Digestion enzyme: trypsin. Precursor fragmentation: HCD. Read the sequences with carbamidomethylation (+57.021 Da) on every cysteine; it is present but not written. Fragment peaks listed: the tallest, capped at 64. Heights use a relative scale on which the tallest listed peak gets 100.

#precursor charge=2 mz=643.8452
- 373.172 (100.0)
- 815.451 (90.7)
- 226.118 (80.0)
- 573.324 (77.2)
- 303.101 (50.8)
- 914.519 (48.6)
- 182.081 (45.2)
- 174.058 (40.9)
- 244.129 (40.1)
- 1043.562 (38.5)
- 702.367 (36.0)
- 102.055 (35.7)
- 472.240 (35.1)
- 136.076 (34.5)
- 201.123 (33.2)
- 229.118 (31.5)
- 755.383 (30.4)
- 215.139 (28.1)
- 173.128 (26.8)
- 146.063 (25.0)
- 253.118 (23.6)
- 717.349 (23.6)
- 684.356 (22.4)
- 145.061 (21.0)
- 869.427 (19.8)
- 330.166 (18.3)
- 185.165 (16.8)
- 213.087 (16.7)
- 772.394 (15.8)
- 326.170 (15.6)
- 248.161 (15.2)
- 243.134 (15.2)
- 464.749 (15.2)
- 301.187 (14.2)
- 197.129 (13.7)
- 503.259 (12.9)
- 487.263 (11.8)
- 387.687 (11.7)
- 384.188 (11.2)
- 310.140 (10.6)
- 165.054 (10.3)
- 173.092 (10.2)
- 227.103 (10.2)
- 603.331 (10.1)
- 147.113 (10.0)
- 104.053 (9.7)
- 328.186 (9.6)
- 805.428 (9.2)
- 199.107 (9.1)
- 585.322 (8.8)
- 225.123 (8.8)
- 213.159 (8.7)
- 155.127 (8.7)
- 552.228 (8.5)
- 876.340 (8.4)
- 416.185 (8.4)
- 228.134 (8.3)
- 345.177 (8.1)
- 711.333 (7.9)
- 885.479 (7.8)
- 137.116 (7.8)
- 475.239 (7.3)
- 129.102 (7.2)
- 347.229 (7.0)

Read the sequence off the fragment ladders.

Precursor m/z = 643.8452, charge = 2+, neutral mass = 1285.676 Da.

The y ladder begins at 19.018 (water plus a proton) and is read from the C-terminus:
y1 147.113: +128.095 = K
y2 248.161: +101.048 = T
y3 347.229: +99.068 = V
y5 573.324: +226.095 = perhaps E + P (order unknown)
y6 702.367: +129.043 = E
y7 815.451: +113.084 = L/I
y8 914.519: +99.068 = V
y9 1043.562: +129.043 = E
Between the last y ion and the whole peptide (MH+): 243.12 = perhaps D + K, or R + S (order unknown)

Series: b; read from: N-terminus; start: a proton (1.007):
b(n) 145.061: +144.054 = perhaps G + S (order unknown)
b(n) 244.129: +99.068 = V
b(n) 373.172: +129.043 = E
b(n) 472.240: +99.068 = V
b(n) 585.322: +113.082 = L/I

So far the sequence reads [144.054]VEVLE[226.095]VTK, with masses in place of the unread parts. L = Leu or Ile.

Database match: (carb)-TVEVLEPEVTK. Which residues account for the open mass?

144.054 Da is (carb)-T, whose residues add up to 144.053.
226.095 Da is PE, whose residues add up to 226.095.
Whole peptide: calculated 1285.677 Da, measured 1285.676.

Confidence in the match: 99%
Assignments: [(102.055, "imm(E)"), (129.102, "y1-H2O"), (145.061, "b1"), (147.113, "y1"), (173.128, "int. VT-CO"), (185.165, "int. VL-CO"), (199.107, "int. EP-CO"), (201.123, "int. VT"), (213.159, "int. VL"), (215.139, "int. LE-CO"), (225.123, "int. LE-H2O"), (226.118, "b2-H2O"), (227.103, "int. EP"), (229.118, "int. VE"), (243.134, "int. LE"), (244.129, "b2"), (248.161, "y2"), (326.170, "int. PEV"), (328.186, "int. VEV"), (330.166, "int. EVT"), (345.177, "a3"), (347.229, "y3"), (373.172, "b3"), (472.240, "b4"), (573.324, "y5"), (585.322, "b5"), (684.356, "y6-H2O"), (702.367, "y6"), (815.451, "y7"), (914.519, "y8"), (1043.562, "y9")]